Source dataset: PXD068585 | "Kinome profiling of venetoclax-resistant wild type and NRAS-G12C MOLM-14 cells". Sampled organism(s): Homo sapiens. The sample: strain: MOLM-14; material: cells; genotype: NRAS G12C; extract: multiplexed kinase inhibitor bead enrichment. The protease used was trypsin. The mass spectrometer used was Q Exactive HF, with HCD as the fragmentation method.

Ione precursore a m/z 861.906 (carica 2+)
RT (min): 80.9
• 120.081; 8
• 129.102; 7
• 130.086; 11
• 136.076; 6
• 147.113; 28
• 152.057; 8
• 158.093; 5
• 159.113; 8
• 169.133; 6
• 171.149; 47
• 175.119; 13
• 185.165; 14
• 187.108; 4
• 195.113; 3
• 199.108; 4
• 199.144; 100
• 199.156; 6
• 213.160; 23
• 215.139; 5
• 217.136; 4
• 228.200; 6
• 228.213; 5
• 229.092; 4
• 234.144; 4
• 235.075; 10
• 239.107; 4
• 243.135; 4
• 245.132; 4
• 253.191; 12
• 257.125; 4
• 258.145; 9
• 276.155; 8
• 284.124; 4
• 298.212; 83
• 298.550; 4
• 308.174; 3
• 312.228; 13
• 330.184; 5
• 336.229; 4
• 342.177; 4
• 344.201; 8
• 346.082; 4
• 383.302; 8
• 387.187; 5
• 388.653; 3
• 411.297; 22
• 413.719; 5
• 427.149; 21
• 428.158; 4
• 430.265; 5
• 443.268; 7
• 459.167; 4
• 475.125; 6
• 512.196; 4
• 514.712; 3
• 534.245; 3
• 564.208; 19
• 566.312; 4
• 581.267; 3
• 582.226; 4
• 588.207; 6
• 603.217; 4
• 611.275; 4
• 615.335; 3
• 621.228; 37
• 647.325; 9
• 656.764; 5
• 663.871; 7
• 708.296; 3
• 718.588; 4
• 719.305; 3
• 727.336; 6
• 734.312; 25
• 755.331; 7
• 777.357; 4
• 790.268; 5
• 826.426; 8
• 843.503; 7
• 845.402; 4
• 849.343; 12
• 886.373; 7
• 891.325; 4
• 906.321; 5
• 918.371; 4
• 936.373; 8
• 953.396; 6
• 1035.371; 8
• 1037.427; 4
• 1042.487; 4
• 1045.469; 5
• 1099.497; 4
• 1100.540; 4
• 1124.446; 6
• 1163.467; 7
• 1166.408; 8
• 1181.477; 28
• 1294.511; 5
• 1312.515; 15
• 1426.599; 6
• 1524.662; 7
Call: VVVLMGSTSDLGHC(+47.98)EK
Conf.: 90%
Not ruled out: none found
Molecular formula: C70H119N19O27S2
Calculated monoisotopic mass: 1721.7964 Da
Explained intensity: 65%
Backbone bonds with an ion: 14 of 15
Neutral mass: 1721.797 Da
Identified fragments:
147.113: y1
276.155: y2
427.149: y3
564.208: y4
621.228: y5
734.312: y6
849.343: y7
936.373: y8
1037.427: y9
1124.446: y10
1181.477: y11
1312.515: y12
656.764: y12^2
1524.662: y14
199.144: b2
298.212: b3
411.297: b4
129.102: y1-18
130.086: y1-17
258.145: y2-18
603.217: y5-18
918.371: y8-18
1163.467: y11-18
1294.511: y12-18
171.149: a2
383.302: a4
185.165: int VL-28
213.160: int VL
217.136: int LM-28
245.132: int LM
308.174: int LGH
312.228: int VVL
344.201: int VLM
346.082: int GHC(+47.98)
443.268: int VVLM
459.167: int LGHC(+47.98)
475.125: int GHC(+47.98)E